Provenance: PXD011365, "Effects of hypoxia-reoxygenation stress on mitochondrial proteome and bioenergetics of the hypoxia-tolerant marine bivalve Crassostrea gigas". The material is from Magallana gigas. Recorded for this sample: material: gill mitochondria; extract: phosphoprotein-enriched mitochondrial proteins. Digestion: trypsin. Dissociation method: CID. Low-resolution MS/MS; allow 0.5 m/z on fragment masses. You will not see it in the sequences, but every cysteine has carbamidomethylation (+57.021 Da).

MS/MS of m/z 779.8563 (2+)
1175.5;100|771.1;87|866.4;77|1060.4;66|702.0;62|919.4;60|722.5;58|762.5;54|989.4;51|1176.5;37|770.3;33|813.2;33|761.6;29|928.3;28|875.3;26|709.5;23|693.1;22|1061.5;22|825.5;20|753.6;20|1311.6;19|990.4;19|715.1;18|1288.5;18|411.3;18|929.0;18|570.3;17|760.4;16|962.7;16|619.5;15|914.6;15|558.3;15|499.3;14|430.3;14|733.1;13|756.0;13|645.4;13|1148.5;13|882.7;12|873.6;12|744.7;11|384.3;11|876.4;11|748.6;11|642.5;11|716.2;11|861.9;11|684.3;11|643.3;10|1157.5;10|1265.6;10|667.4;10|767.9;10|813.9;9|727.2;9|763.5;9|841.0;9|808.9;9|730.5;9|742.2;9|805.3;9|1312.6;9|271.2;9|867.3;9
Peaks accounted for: 411.3 y3 +YTK, 558.3 y4 +F, 645.4 y5 +S, 760.4 y6 +D, 875.3 y7 +D, 989.4 y8 +N, 1060.4 y9 +A, 1175.5 y10 +D, 1288.5 y11 +L, 702.0 y12 2+ +N, 271.2 b3 +GVN, 384.3 b4 +L, 499.3 b5 +D, 570.3 b6 +A, 684.3 b7 +N, 1148.5 b11, 1311.6 b12 +Y, 667.4 b7-NH3, 771.1 precursor-H2O 2+, 876.4 y7 13C, 990.4 y8 13C, 1061.5 y9 13C, 1176.5 y10 13C, 1312.6 b12 13C
Interpretation: GVNLDANDDSFYTK
How sure: 99%
Calculated monoisotopic mass: 1557.6947 Da
Error: +2.1 ppm
Share of listed intensity explained: 46%
Bond coverage: 11 of 13
Residues whose order the peaks leave open: G1-V2, T13-K14